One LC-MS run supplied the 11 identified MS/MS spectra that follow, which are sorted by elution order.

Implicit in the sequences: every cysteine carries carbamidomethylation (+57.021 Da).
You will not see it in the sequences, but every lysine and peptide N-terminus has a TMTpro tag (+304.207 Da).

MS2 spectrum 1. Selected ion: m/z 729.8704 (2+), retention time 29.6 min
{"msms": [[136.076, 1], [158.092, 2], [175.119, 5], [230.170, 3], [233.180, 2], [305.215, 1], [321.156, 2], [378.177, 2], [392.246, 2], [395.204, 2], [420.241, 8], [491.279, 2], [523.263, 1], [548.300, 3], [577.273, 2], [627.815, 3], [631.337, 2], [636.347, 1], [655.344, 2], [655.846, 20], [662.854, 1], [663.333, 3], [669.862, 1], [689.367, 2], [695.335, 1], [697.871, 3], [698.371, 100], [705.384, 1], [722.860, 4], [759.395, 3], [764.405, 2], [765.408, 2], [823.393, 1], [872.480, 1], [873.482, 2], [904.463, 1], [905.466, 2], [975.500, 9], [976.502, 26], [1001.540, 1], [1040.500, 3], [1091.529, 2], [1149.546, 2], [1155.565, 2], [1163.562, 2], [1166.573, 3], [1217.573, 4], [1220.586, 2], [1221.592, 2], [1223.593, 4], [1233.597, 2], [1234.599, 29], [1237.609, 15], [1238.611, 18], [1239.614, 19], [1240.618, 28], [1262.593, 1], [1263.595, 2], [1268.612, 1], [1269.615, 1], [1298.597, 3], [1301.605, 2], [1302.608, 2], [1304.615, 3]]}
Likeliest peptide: DAGM[Oxidation]QLQGYR
ID confidence: 90%
Mods: oxidation on M4
Molecular formula: C55[13C]7H100N16[15N]2O20S
Mass error: +0.3 ppm
Share of listed intensity explained: 14%
From protein: Aspartate aminotransferase, mitochondrial (Got2, P05202)
Neutral mass: 1457.726 Da
Labelled peaks: 975.500 -> y9-64 | 420.241 -> b1 | 175.119 -> y1 | 548.300 -> b3 | 759.395 -> b5-64 | 697.871 -> prec-64(2+) | 392.246 -> a1 | 158.092 -> y1-17 | 395.204 -> y3 | 631.337 -> b4-64 | 321.156 -> y2-17 | 764.405 -> y6 | 378.177 -> y3-17 | 491.279 -> b2 | 823.393 -> b5 | 136.076 -> imm. Y | 523.263 -> y4 | 904.463 -> y8-64 | 636.347 -> y5 | 305.215 -> cleaved tag | 695.335 -> b4 | 872.480 -> b6-64

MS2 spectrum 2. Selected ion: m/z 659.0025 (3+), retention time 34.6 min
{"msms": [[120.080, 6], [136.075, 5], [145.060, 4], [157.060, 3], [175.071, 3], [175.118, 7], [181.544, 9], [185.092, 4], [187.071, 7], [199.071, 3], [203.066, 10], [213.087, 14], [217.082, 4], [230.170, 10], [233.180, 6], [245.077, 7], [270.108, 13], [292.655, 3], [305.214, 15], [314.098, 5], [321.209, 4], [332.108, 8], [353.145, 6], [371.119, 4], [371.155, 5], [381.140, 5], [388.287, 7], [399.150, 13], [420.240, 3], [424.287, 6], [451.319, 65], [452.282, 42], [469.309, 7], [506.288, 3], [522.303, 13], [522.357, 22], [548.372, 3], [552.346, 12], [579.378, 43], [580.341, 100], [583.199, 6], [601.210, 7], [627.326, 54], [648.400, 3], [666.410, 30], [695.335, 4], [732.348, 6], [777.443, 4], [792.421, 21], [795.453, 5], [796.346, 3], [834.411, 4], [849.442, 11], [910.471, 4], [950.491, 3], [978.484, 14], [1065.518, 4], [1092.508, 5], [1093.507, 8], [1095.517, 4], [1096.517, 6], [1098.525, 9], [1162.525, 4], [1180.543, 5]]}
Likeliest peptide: FQPDGESDESGAK
ID confidence: 99%
Mods: only the fixed ones
Molecular formula: C72[13C]14H133N17[15N]4O31
Mass error: +1.5 ppm
Share of listed intensity explained: 71%
From protein: Pumilio homolog 3 (Pum3, Q8BKS9)
Neutral mass: 1973.986 Da
Labelled peaks: 580.341 -> b2 | 451.319 -> y1 | 579.378 -> y3 | 452.282 -> b1 | 666.410 -> y4 | 522.357 -> y2 | 792.421 -> b4 | 305.214 -> cleaved tag | 978.484 -> b6 | 213.087 -> internal PD | 399.150 -> internal PDGE | 270.108 -> internal PDG | 552.346 -> a2 | 849.442 -> b5 | 203.066 -> internal SD | 332.108 -> internal ESD | 245.077 -> internal DE | 187.071 -> internal GE | 601.210 -> internal PDGESD | 120.080 -> imm. F | 424.287 -> a1 | 795.453 -> y5 | 314.098 -> internal ESD-18 | 1180.543 -> b8 | 777.443 -> y5-18 | 910.471 -> y6 | 145.060 -> internal SG | 217.082 -> internal ES | 185.092 -> internal PD-28 | 1065.518 -> b7 | 1162.525 -> b8-18 | 950.491 -> a6 | 199.071 -> internal ES-18 | 175.071 -> internal SD-28 | 648.400 -> y4-18

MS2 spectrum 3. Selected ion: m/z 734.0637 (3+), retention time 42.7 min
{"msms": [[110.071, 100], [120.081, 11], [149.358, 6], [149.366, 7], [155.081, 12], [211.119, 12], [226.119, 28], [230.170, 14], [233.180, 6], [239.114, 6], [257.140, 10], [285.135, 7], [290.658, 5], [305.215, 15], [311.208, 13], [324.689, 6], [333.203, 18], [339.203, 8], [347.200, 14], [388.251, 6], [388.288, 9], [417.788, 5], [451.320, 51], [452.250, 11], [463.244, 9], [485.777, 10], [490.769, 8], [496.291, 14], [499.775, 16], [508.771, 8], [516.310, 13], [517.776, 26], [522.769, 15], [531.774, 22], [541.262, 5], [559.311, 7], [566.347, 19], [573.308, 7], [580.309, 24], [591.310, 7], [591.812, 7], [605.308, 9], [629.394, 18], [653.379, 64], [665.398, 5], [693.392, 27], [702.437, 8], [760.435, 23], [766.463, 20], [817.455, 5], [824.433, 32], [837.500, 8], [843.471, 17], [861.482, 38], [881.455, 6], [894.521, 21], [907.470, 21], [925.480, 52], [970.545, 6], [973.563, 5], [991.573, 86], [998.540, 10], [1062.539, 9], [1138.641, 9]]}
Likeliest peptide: M[Oxidation]QIMTHFPGAISDK
ID confidence: 99%
Mods: oxidation on M1
Molecular formula: C85[13C]14H160N20[15N]4O27S2
Mass error: +0.7 ppm
Share of listed intensity explained: 77%
From protein: D-beta-hydroxybutyrate dehydrogenase, mitochondrial (Bdh1, Q80XN0)
Neutral mass: 2199.169 Da
Labelled peaks: 110.071 -> imm. H | 991.573 -> y7 | 653.379 -> y3 | 925.480 -> b5 | 451.320 -> y1 | 861.482 -> b5-64 | 824.433 -> b4 | 226.119 -> internal PGA | 693.392 -> b3 | 580.309 -> b2 | 760.435 -> b4-64 | 531.774 -> b6(2+) | 907.470 -> b5-18 | 894.521 -> y6 | 766.463 -> y4 | 566.347 -> y2 | 629.394 -> b3-64 | 305.215 -> cleaved tag | 522.769 -> b6-18(2+) | 496.291 -> y7(2+) | 516.310 -> b2-64 | 211.119 -> internal TH-28 | 155.081 -> internal PG | 452.250 -> b1 | 120.081 -> imm. F | 998.540 -> b6-64 | 257.140 -> internal HF-28 | 605.308 -> b7(2+) | 1062.539 -> b6 | 1138.641 -> y8 | 837.500 -> y5 | 339.203 -> internal PGAI | 285.135 -> internal HF | 239.114 -> internal TH | 541.262 -> internal PGAISD | 665.398 -> a3 | 973.563 -> y7-18

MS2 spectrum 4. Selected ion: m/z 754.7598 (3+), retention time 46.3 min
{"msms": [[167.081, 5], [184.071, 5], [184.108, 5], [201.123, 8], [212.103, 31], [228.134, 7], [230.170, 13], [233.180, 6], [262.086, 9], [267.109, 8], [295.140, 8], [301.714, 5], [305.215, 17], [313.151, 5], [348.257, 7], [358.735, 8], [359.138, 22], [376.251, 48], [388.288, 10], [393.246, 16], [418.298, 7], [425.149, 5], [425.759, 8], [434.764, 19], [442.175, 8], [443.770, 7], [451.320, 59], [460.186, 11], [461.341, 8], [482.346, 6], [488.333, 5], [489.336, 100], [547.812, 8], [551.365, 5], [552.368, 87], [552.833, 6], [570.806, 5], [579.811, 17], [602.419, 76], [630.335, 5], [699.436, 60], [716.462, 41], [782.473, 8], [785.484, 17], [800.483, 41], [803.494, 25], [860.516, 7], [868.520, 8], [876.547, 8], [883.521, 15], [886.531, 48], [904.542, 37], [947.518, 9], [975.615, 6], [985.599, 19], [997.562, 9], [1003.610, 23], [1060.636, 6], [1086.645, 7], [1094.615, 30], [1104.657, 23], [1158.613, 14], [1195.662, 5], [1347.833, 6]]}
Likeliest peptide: AIINSTVTPNM[Oxidation]TFTK
ID confidence: 99%
Mods: oxidation on M11
Molecular formula: C88[13C]14H170N20[15N]4O30S
Mass error: -0.5 ppm
Share of listed intensity explained: 85%
From protein: Homer protein homolog 3 (Homer3, Q99JP6)
Neutral mass: 2261.258 Da
Labelled peaks: 489.336 -> b2 | 552.368 -> y2 | 602.419 -> b3 | 699.436 -> y3 | 451.320 -> y1 | 376.251 -> b1 | 886.531 -> b6-18 | 716.462 -> b4 | 800.483 -> y4 | 904.542 -> b6 | 212.103 -> internal PN | 1094.615 -> y7-64 | 803.494 -> b5 | 1003.610 -> b7 | 1104.657 -> b8 | 359.138 -> internal PNM[Oxidation] | 985.599 -> b7-18 | 579.811 -> y7(2+) | 785.484 -> b5-18 | 305.215 -> cleaved tag | 883.521 -> y5-64 | 1158.613 -> y7 | 460.186 -> internal TPNM[Oxidation] | 997.562 -> y6-64 | 262.086 -> internal NM[Oxidation] | 947.518 -> y5 | 461.341 -> a2 | 547.812 -> y7-64(2+) | 782.473 -> y4-18 | 295.140 -> internal TPN-18 | 201.123 -> internal TV | 876.547 -> a6 | 228.134 -> internal IN | 1086.645 -> b8-18 | 348.257 -> a1 | 975.615 -> a7 | 630.335 -> y8(2+) | 570.806 -> y7-18(2+) | 184.108 -> internal PN-28 | 313.151 -> internal TPN | 1195.662 -> y8-64

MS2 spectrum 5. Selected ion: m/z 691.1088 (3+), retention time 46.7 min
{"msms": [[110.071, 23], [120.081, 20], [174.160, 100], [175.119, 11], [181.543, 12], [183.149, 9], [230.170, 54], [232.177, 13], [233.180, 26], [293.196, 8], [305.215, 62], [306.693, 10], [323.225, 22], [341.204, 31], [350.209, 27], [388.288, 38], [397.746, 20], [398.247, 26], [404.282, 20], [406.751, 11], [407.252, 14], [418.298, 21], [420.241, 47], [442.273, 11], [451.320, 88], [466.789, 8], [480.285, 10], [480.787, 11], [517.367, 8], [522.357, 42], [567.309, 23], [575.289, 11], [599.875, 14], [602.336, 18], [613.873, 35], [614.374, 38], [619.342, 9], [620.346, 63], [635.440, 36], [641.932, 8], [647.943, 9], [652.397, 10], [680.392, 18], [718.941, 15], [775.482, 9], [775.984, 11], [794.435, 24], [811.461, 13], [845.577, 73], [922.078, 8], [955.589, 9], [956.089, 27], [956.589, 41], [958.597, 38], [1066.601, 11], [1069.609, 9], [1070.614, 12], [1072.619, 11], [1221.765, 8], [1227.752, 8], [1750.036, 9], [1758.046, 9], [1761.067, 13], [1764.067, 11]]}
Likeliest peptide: DFINKPILAK
ID confidence: 99%
Mods: only the fixed ones
Molecular formula: C79[13C]21H166N16[15N]6O23
Mass error: +1.1 ppm
Share of listed intensity explained: 38%
From protein: Phospholipase D1 (Pld1, Q9Z280)
Neutral mass: 2070.305 Da
Labelled peaks: 451.320 -> y1 | 845.577 -> y5 | 305.215 -> cleaved tag | 420.241 -> b1 | 522.357 -> y2 | 614.374 -> b5(2+)+i | 635.440 -> y3 | 613.873 -> b5(2+) | 794.435 -> b4 | 567.309 -> b2 | 120.081 -> imm. F | 680.392 -> b3 | 718.941 -> b7(2+) | 775.984 -> b8(2+)+i | 652.397 -> a3 | 775.482 -> b8(2+)

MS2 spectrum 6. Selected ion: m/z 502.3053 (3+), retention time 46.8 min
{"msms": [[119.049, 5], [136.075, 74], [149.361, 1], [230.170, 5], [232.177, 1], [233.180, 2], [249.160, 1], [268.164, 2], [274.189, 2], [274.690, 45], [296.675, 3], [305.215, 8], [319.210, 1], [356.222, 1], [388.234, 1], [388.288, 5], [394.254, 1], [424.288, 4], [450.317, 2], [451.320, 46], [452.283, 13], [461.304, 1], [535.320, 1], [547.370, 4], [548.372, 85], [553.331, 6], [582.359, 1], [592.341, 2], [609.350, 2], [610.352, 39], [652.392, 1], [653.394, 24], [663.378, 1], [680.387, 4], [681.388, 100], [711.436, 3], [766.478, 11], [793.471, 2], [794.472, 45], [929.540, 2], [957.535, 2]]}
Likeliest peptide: FTGALYPK
ID confidence: 99%
Mods: only the fixed ones
Molecular formula: C60[13C]14H115N11[15N]4O17
Mass error: -0.4 ppm
Share of listed intensity explained: 91%
From protein: Inactive dipeptidyl peptidase 10 (Dpp10, Q6NXK7)
Neutral mass: 1503.894 Da
Labelled peaks: 681.388 -> b4 | 548.372 -> y2 | 136.075 -> imm. Y | 451.320 -> y1 | 274.690 -> y2(2+) | 794.472 -> b5 | 610.352 -> b3 | 653.394 -> a4 | 452.283 -> b1 | 766.478 -> a5 | 305.215 -> cleaved tag | 553.331 -> b2 | 424.288 -> a1 | 711.436 -> y3 | 957.535 -> b6 | 929.540 -> a6 | 592.341 -> b3-18 | 535.320 -> b2-18 | 663.378 -> b4-18 | 356.222 -> y3(2+) | 582.359 -> a3

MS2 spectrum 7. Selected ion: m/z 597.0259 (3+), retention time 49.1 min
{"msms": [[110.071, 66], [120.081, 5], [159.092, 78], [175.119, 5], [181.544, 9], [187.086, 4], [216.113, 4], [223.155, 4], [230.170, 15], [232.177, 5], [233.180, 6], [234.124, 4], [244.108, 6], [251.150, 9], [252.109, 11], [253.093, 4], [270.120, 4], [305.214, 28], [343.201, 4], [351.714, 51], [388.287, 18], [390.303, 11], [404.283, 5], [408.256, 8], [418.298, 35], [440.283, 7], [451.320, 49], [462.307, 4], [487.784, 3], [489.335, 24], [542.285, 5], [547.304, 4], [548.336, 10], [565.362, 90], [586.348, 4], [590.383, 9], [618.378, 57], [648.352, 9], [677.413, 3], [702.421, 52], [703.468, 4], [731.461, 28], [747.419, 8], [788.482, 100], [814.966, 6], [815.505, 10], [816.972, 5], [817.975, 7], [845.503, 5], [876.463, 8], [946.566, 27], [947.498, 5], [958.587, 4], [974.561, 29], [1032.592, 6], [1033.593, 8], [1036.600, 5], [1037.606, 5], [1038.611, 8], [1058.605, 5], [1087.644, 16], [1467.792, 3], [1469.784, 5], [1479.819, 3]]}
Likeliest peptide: LAELGWLHNK
ID confidence: 99%
Mods: only the fixed ones
Molecular formula: C71[13C]14H135N17[15N]4O20
Mass error: +0.9 ppm
Share of listed intensity explained: 80%
From protein: Gamma-tubulin complex component 3 (Tubgcp3, P58854)
Neutral mass: 1788.056 Da
Labelled peaks: 788.482 -> b5 | 565.362 -> y2 | 159.092 -> imm. W | 110.071 -> imm. H | 618.378 -> b3 | 702.421 -> y3 | 351.714 -> y3(2+) | 451.320 -> y1 | 418.298 -> b1 | 974.561 -> b6 | 731.461 -> b4 | 305.214 -> cleaved tag | 946.566 -> a6 | 489.335 -> b2 | 1087.644 -> b7 | 252.109 -> internal HN | 390.303 -> a1 | 815.505 -> y4 | 548.336 -> y2-17 | 590.383 -> a3 | 251.150 -> internal LH | 408.256 -> y4(2+) | 244.108 -> internal GW | 1058.605 -> y6 | 223.155 -> internal LH-28 | 343.201 -> y3-17(2+) | 216.113 -> internal GW-28 | 586.348 -> y7(2+) | 703.468 -> a4

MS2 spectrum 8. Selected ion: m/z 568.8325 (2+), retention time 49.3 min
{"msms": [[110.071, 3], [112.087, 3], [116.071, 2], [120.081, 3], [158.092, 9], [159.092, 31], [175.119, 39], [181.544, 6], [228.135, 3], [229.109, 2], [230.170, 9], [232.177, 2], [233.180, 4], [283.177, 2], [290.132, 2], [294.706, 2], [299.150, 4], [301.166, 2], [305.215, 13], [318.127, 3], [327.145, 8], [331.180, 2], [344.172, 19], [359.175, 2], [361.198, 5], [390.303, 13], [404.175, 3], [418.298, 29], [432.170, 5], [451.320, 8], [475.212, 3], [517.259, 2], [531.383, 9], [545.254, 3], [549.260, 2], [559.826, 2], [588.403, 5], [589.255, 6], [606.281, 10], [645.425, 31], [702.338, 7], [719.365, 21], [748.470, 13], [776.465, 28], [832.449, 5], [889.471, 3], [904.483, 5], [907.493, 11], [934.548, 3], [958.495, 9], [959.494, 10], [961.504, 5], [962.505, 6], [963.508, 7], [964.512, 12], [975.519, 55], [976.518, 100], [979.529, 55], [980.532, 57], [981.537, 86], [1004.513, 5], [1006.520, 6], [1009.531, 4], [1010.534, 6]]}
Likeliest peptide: IIGGMWR
ID confidence: 99%
Mods: only the fixed ones
Molecular formula: C46[13C]7H86N12[15N]2O11S
Mass error: +0.7 ppm
Share of listed intensity explained: 37%
From protein: SWI/SNF-related matrix-associated actin-dependent regulator of chromatin subfamily E member 1 (Smarce1, O54941)
Neutral mass: 1135.650 Da
Labelled peaks: 175.119 -> y1 | 645.425 -> b4 | 159.092 -> imm. W | 418.298 -> b1 | 776.465 -> b5 | 719.365 -> y6 | 344.172 -> y2-17 | 390.303 -> a1 | 748.470 -> a5 | 305.215 -> cleaved tag | 606.281 -> y5 | 158.092 -> y1-17 | 531.383 -> b2 | 702.338 -> y6-17 | 589.255 -> y5-17 | 361.198 -> y2 | 588.403 -> b3 | 432.170 -> internal GGMW | 475.212 -> y3-17 | 228.135 -> internal IGG | 112.087 -> imm. R-17 | 549.260 -> y4 | 559.826 -> prec-18(2+) | 359.175 -> internal IGGM

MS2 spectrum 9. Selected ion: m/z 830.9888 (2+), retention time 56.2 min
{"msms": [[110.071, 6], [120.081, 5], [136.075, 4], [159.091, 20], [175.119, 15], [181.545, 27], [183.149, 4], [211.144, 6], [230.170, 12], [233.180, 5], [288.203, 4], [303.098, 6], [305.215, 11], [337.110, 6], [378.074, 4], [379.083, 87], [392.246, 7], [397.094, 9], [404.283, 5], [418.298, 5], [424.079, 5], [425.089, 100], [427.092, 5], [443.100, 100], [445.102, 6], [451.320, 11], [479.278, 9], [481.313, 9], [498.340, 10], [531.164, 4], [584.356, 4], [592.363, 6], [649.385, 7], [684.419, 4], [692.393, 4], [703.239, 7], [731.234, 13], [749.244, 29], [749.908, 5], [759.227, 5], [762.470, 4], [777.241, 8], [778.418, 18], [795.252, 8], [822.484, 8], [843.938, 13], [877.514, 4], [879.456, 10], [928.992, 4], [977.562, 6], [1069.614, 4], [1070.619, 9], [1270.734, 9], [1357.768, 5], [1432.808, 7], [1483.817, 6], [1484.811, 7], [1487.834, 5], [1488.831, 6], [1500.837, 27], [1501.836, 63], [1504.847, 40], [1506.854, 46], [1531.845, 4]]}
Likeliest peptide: SSIGLNTWPIIR
ID confidence: 90%
Mods: only the fixed ones
Molecular formula: C70[13C]7H126N18[15N]2O20
Mass error: -0.1 ppm
Share of listed intensity explained: 13%
From protein: Serine racemase (Srr, Q9QZX7)
Neutral mass: 1659.963 Da
Labelled peaks: 159.091 -> imm. W | 175.119 -> y1 | 305.215 -> cleaved tag | 498.340 -> y4 | 479.278 -> b2 | 481.313 -> y4-17 | 392.246 -> b1 | 649.385 -> b4 | 977.562 -> b7 | 592.363 -> b3 | 684.419 -> y5 | 288.203 -> y2 | 762.470 -> b5 | 1069.614 -> y9

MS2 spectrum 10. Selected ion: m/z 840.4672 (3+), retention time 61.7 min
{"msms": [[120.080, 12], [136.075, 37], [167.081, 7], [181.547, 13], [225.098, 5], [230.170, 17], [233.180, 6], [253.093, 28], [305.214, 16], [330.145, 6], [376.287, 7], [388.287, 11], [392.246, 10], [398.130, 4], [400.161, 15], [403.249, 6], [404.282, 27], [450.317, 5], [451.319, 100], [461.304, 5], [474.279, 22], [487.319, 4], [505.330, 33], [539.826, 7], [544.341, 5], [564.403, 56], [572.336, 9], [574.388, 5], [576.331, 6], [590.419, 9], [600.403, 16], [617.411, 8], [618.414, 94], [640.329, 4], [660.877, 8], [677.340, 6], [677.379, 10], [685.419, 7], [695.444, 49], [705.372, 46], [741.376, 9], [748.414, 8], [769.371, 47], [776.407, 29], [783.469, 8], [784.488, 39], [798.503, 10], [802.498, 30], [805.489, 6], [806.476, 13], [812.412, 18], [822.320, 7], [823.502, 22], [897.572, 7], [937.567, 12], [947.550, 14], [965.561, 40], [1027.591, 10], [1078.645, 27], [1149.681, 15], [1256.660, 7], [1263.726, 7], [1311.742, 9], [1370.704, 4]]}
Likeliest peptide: VTLPSYLANGGDGFQMIK
ID confidence: 99%
Mods: only the fixed ones
Molecular formula: C102[13C]14H185N23[15N]4O32S
Mass error: +1.9 ppm
Share of listed intensity explained: 63%
From protein: 5'-nucleotidase (Nt5e, Q61503)
Neutral mass: 2518.380 Da
Labelled peaks: 451.319 -> y1 | 618.414 -> b3 | 564.403 -> y2 | 695.444 -> y3 | 965.561 -> b6 | 784.488 -> b5-18 | 136.075 -> imm. Y | 505.330 -> b2 | 802.498 -> b5 | 404.282 -> b1 | 1078.645 -> b7 | 823.502 -> y4 | 600.403 -> b3-18 | 305.214 -> cleaved tag | 1149.681 -> b8 | 947.550 -> b6-18 | 806.476 -> y4-17 | 120.080 -> imm. F | 937.567 -> a6 | 1027.591 -> y6 | 590.419 -> a3 | 376.287 -> a1 | 1263.726 -> b9 | 1256.660 -> y9 | 677.340 -> y10-17(2+) | 805.489 -> y4-18 | 487.319 -> b2-18 | 1370.704 -> y10

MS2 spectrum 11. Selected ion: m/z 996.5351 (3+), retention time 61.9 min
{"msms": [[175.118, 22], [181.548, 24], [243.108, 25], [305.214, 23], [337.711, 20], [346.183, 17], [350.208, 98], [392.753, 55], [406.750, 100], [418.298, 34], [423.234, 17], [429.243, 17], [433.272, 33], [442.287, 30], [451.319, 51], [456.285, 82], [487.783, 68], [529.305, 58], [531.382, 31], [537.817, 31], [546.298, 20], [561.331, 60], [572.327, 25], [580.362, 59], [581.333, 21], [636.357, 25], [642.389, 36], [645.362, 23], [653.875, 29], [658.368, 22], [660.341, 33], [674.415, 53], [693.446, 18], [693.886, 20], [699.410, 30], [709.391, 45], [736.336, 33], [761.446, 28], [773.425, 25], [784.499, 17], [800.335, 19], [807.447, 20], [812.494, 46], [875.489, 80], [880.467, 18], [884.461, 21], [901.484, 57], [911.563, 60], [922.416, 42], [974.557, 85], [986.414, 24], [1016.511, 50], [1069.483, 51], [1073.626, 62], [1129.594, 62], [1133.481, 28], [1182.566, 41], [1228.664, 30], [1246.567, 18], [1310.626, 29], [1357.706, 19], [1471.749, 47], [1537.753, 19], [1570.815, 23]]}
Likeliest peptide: SHIGLVYSQQVNEVLDQLNSLNGR
ID confidence: 99%
Mods: only the fixed ones
Molecular formula: C123[13C]7H212N36[15N]2O42
Mass error: +1.3 ppm
Share of listed intensity explained: 48%
From protein: MAP kinase-activating death domain protein (Madd, Q80U28)
Neutral mass: 2986.583 Da
Labelled peaks: 406.750 -> b5(2+) | 350.208 -> b4(2+) | 456.285 -> b6(2+) | 1129.594 -> y10 | 911.563 -> b6 | 529.305 -> b2 | 901.484 -> y8 | 1016.511 -> y9 | 1471.749 -> y13 | 812.494 -> b5 | 709.391 -> b10(2+) | 642.389 -> b3 | 660.341 -> y6 | 537.817 -> b7(2+) | 699.410 -> b4 | 1228.664 -> y11 | 572.327 -> b8-18(2+) | 773.425 -> y7 | 636.357 -> b9-18(2+) | 645.362 -> b9(2+) | 305.214 -> cleaved tag | 1570.815 -> y14 | 175.118 -> y1 | 884.461 -> y8-17 | 581.333 -> b8(2+) | 546.298 -> y5 | 1357.706 -> y12 | 880.467 -> b13(2+) | 346.183 -> y3 | 784.499 -> a5

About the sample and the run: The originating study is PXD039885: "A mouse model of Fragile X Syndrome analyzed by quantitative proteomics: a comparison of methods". Material from Mus musculus was analysed. The study compares seven quantitative proteomics strategies (label-free DDA, BoxCar, DIA, and several TMTpro methods including MS2, SPS-MS3, real-time search and complementary ion quantification) on cerebellum from wild type and Fmr1 knockout mice, a model of Fragile X Syndrome. Four biological replicates per genotype, each pooled from three mice, were prepared. In TMT runs all samples of both genotypes are multiplexed in one run. Recorded for this sample: material: cerebellum; tmt mix: wild type and Fmr1 knockout. Proteolytic enzyme: trypsin. The spectra come from Orbitrap Eclipse, and fragmentation was by HCD.